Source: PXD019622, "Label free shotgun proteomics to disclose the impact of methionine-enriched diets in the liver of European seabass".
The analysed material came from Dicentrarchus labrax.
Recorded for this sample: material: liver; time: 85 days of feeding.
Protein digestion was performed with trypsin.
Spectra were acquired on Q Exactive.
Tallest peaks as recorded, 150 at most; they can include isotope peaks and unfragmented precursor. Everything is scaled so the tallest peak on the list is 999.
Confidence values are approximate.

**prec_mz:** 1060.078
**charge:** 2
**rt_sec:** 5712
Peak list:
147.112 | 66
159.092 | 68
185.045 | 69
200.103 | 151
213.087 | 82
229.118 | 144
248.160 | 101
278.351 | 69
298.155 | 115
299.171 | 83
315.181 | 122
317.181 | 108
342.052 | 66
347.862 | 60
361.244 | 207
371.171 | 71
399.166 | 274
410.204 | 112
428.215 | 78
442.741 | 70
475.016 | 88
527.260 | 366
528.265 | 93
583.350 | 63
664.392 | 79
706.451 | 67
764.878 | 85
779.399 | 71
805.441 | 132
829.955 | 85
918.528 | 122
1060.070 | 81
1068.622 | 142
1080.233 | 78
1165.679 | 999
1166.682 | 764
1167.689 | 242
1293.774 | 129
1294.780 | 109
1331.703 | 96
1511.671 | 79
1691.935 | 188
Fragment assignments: y1 = 147.112; W immonium = 159.092; int. AQ = 200.103; int. PD = 213.087; b2 = 229.118; y2 = 248.160; int. VAQ = 299.171; int. WK = 315.181; y3 = 361.244; int. PDW = 399.166; b4-18 = 410.204; b4 = 428.215; int. PDWK = 527.260; int. PDWK+i = 528.265; y11^2 = 583.350; b14-18^2 = 764.878; p^2 = 1060.070; y10 = 1068.622; y11 = 1165.679; y11+i = 1166.682; y11+2i = 1167.689; y12 = 1293.774; y12+i = 1294.780; y15 = 1691.935
Call: EVAQPDWKPPPEATLVLTK
Probability correct: 0.90
Could also be: none
Modifications: none; Elemental formula: C98H155N23O29; Calculated mass: 2118.1361 Da; Matched intensity: 76%; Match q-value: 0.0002; Source protein: Protein disulfide-isomerase A4 (PDIA4, E6ZII6); Precursor neutral mass: 2118.141 Da; Stretches of unproven order: E1-V2, A3-Q4, P5-W7, P10-V16